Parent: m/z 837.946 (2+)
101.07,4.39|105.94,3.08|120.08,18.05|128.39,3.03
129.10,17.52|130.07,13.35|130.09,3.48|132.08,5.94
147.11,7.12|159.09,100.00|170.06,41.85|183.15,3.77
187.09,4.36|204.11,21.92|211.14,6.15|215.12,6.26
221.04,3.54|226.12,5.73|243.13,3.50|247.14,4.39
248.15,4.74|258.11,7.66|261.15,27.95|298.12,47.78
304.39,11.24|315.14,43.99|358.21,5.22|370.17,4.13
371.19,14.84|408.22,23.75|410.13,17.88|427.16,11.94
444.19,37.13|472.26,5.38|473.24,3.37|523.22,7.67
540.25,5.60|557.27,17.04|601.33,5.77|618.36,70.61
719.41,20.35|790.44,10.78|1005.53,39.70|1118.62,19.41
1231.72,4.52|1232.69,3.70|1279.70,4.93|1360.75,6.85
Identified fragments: y1+ +K (147.11); y2+ +N (261.15); y3+ +F (408.22); y5+ +PI (618.36); y6+ +T (719.41); y7+ +A (790.44); y9+ +SQ (1005.53); y10+ +I (1118.62); y12+ +EL (1360.75); b2+ +WQ (315.14); b3+ +E (444.19); b4+ +L (557.27); y1-H2O+ (129.10); y1-NH3+ (130.09); y5-NH3+ (601.33); b2-NH3+ (298.12); b3-NH3+ (427.16); b4-NH3+ (540.25); internal PI-CO (183.15); internal PI (211.14); internal EL (243.13); internal QE (258.11); internal PIF (358.21); internal QEL (371.19); internal PIFN (472.26); Q immonium (101.07); F immonium (120.08); W immonium (159.09)
Candidate peptides:
#1 WQELISQATPIFNK, probability 0.99
Elemental formula: C78H119N19O22; Calculated mass: 1673.8777 Da; Matched intensity: 77%; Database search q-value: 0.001; Neutral mass: 1673.877 Da

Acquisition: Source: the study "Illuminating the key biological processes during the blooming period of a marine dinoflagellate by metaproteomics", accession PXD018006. The sample material stems from Prorocentrum donghaiense. Sample details: material: cells (field phytoplankton); setting: coastal sea, dinoflagellate bloom area; extract: tryptic peptides, high-pH reversed-phase fraction. Protease for the digest: trypsin. Fragmentation by HCD; spectra measured on Q Exactive HF.